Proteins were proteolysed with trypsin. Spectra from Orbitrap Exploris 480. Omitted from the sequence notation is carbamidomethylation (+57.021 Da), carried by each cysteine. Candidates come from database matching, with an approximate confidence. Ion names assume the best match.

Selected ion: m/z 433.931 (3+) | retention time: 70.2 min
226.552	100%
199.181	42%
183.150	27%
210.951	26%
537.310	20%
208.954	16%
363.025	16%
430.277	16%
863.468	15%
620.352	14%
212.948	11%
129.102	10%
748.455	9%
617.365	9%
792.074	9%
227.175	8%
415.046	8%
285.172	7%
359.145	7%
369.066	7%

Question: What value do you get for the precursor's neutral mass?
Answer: 1298.771 Da, i.e. (m/z − 1.00728) × 3.

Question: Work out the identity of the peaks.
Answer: 430.277 -> y4 | 620.352 -> y5 | 748.455 -> y6 | 863.468 -> y7 | 537.310 -> y9²⁺ | 227.175 -> b2 | 199.181 -> a2

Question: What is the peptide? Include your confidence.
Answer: LLPLDKW(kyn)ALAR, 90%

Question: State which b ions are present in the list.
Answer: b2.

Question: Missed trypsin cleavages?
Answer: Yes: after K6 (1 in all).

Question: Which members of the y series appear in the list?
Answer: y4, y5, y6, y7 and y9.

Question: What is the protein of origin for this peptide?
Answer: Isoleucine--tRNA ligase (ileS, A0A1M7TER0), residues 668 to 678.